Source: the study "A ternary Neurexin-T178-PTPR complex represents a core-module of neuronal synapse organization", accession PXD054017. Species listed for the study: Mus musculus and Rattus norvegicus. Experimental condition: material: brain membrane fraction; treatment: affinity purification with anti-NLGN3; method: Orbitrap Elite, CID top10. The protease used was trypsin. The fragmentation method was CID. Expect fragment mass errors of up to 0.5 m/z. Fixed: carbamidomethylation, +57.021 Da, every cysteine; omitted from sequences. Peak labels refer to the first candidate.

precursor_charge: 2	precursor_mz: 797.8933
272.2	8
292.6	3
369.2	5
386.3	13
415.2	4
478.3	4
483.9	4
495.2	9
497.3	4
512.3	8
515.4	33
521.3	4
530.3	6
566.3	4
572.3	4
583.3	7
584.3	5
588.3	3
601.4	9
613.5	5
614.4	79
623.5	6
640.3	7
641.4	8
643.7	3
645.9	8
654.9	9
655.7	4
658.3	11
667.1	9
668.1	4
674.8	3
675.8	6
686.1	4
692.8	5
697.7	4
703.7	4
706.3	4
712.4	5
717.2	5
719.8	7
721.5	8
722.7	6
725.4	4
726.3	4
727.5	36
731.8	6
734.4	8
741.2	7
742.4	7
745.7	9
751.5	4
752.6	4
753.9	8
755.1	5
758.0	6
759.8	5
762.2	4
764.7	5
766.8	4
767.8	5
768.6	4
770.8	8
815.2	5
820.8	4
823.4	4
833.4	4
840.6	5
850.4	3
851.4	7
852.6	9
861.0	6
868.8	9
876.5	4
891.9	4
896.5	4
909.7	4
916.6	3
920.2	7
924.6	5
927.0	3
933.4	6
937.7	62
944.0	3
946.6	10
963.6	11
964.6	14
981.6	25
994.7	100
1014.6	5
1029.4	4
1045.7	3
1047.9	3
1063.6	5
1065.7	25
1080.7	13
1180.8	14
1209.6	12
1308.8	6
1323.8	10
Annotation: 272.2: y2; 386.3: y3; 515.4: y4; 614.4: y5; 727.5: y6; 840.6: y7; 937.7: y8; 994.7: y9; 1065.7: y10; 1180.8: y11; 1308.8: y12; 654.9: y12^2; 415.2: b4; 530.3: b5; 601.4: b6; 658.3: b7; 981.6: b10; 1080.7: b11; 1209.6: b12; 1323.8: b13; 369.2: y3-17; 497.3: y4-18; 512.3: b5-18; 583.3: b6-18; 640.3: b7-18; 641.4: b7-17; 850.4: b9-18; 851.4: b9-17; 963.6: b10-18; 964.6: b10-17; 1063.6: b11-17
Peptide call: NGDQDAGPLLVENPR (almost certain, 99%)
Mods: none
Cleavages seen: 11 of 14
Neutral mass: 1593.772 Da
Order not fixed by the main ion series: N1-D3, P14-R15